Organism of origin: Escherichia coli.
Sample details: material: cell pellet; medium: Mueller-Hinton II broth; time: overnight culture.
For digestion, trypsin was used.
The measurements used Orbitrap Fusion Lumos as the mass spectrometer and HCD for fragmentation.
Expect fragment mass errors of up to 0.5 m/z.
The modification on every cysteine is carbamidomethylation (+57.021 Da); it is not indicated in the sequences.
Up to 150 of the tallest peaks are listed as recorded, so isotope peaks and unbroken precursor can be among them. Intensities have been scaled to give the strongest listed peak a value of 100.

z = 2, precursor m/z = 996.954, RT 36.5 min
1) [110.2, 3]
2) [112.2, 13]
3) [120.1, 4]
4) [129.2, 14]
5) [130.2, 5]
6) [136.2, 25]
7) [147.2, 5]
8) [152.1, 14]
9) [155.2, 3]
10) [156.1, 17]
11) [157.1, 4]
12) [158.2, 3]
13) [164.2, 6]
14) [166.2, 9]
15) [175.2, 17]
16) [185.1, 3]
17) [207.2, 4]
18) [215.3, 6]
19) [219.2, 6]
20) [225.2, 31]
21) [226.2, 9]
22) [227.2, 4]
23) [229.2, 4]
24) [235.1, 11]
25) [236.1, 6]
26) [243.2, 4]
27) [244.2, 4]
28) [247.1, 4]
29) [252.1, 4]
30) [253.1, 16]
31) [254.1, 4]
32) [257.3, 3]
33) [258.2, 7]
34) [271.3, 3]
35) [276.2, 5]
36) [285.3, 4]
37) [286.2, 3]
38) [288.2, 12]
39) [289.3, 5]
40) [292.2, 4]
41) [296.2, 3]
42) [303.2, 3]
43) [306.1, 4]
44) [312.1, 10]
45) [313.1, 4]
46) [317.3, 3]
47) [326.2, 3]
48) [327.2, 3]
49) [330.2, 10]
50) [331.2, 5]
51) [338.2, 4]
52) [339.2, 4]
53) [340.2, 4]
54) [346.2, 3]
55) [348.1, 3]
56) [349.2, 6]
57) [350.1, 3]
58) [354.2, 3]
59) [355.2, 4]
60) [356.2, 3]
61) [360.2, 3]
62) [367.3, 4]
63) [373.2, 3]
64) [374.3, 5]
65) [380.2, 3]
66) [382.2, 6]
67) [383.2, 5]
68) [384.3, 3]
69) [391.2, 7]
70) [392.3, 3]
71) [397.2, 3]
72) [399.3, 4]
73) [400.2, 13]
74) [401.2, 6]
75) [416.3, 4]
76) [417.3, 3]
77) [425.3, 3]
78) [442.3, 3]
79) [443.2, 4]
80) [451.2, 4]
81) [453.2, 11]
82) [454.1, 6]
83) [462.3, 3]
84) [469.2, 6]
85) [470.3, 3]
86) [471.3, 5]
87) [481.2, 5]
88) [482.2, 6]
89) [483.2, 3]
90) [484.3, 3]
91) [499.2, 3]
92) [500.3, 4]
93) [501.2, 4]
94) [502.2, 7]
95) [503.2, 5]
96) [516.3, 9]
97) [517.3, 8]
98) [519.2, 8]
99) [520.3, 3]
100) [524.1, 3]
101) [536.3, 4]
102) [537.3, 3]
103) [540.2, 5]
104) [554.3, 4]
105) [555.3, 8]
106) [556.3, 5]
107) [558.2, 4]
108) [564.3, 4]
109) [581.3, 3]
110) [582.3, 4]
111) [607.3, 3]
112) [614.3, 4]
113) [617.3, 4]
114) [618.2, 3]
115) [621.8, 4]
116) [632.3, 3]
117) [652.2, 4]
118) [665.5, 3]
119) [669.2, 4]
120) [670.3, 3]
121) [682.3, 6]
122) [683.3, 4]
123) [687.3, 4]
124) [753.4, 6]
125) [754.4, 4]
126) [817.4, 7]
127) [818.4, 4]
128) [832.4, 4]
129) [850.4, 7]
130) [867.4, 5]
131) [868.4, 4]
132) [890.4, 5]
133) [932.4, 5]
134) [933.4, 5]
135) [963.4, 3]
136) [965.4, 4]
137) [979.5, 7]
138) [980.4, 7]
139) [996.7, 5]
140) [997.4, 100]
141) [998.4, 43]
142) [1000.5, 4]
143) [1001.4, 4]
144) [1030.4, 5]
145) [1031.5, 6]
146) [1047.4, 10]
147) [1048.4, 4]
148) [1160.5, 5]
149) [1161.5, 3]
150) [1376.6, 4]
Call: N(deam)HFASEYIYNAYKDEK
Reliability: almost certain, 98%
Backbone bonds with an ion: 14 of 15 | Protein: Bifunctional aldehyde-alcohol dehydrogenase AdhE (adhE, P0A9Q8) | Residues: 69-84 | Protein's organism: Escherichia coli | Residues the ladder does not order: N1-H2
Marked peaks:
225.2,a2
136.2,Y immonium
253.1,b2
129.2,y1-H2O
400.2,b3
235.1,b2-H2O
453.2,b4-H2O
519.2,y4
391.2,y3
850.4,b7
682.3,y5
382.2,b3-H2O
753.4,y6
471.3,b4
1030.4,y8
147.2,y1
867.4,y7
276.2,y2
540.2,b5-H2O
120.1,F immonium
687.3,b6
832.4,b7-H2O
669.2,b6-H2O
443.2,a4
558.2,b5
963.4,b8
520.3,y4 13C
110.2,H immonium